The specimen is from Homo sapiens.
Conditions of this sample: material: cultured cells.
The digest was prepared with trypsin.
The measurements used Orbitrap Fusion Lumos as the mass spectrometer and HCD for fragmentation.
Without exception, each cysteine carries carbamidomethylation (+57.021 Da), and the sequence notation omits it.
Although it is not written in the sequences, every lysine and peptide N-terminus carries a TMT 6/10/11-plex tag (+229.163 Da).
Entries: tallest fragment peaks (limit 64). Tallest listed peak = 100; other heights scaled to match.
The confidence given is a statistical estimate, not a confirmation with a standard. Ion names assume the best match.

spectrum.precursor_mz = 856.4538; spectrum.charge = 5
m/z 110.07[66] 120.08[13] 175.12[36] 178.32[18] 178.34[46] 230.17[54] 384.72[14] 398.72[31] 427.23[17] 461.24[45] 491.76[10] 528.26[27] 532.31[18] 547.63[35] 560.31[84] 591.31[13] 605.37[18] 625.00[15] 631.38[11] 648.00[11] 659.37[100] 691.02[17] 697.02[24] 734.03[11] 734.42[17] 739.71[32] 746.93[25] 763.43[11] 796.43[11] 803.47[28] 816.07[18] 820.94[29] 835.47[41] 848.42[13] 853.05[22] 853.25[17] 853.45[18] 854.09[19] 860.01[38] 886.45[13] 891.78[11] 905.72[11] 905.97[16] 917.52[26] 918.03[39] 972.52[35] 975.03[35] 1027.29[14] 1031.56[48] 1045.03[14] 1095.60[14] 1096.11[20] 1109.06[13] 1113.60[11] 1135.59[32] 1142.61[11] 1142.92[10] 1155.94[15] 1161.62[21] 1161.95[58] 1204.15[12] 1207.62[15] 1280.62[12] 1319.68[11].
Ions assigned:
y1 +R	175.12
y5	605.37
y6 +E	734.42
y7 +T	835.47
y8 +H	972.52
y9 +Y	1135.59
y10++ +K	746.93
y11++ +L	803.47
y12++ +I	860.01
y13++ +D	917.52
y14++ +D	975.03
y16++ +QL	1095.60
y20++	1319.68
y24+++	1113.60
y25+++ +S	1142.61
y26+++ +G	1161.62
b2 +AC	461.24
b3 +V	560.31
b4 +V	659.37
b5 +H	796.43
b5++	398.72
b6 +G	853.45
b6++	427.23
b8++ +SD	528.26
b10++ +LK	763.43
b11++ +D	820.94
b11+++	547.63
b12++ +M	886.45
b12+++	591.31
b13+++ +T	625.00
b15++ +SE	1045.03
b15+++	697.02
b16++ +Q	1109.06
b16+++	739.71
b19++ +LDD	1280.62
b19+++	854.09
b20+++ +I	891.78
a3	532.31
a4	631.38
precursor-NH3^5	853.05
imm. H	110.07
imm. F	120.08
cleaved tag	230.17
precursor-NH3^5 iso1	853.25
y13++ iso1	918.03
y26+++ iso1	1161.95
Suggested sequence: ACVVHGSDLKDMTSEQLDDILKYHTEIVFAR, high, 99%
Modified residues: only the fixed ones
Calculated mass: 4277.2433 Da
Matched intensity: 80%
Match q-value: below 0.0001
Protein match: Sodium/potassium-transporting ATPase subunit alpha-1 (ATP1A1, P05023)
Species: Homo sapiens
Observed mass: 4277.233 Da
Residues whose order the peaks leave open: A1-C2, L9-K10, S14-E15, I27-A30